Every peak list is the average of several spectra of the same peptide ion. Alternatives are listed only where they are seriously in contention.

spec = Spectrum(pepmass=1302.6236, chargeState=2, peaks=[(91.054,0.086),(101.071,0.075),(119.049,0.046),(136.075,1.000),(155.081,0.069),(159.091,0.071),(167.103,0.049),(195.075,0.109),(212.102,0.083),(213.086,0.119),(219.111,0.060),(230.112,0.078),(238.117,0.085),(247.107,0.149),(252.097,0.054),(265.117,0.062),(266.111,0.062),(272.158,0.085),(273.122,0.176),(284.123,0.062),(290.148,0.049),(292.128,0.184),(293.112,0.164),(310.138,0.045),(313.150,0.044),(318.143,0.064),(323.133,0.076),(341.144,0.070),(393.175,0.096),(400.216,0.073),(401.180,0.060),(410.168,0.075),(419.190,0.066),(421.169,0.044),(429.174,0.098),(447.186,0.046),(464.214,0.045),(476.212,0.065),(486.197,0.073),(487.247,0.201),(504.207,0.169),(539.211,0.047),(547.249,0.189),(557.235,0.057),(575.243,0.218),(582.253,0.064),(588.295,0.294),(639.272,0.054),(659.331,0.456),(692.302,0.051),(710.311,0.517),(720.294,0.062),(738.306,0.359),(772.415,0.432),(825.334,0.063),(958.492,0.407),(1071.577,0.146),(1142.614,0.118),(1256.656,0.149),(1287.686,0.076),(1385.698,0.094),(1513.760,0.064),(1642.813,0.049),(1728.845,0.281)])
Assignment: GAYEM[Oxidation]A[Trimethyl]YSQQENALWLATSQSR[Trimethyl]
Match confidence: weak
Could also be: GAYEM[Oxidation]A[Trimethyl]YSQQENALWIATSQSR[Trimethyl], very weak
Marked peaks under the best match: 292.128 b3+, 421.169 b4+, 504.207 b5-CH4SO+, 101.071 a2+, 393.175 a4+, 136.075 imm(Y), 159.091 imm(W)

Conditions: The sample was obtained from Escherichia coli. Fragmentation mode: HCD.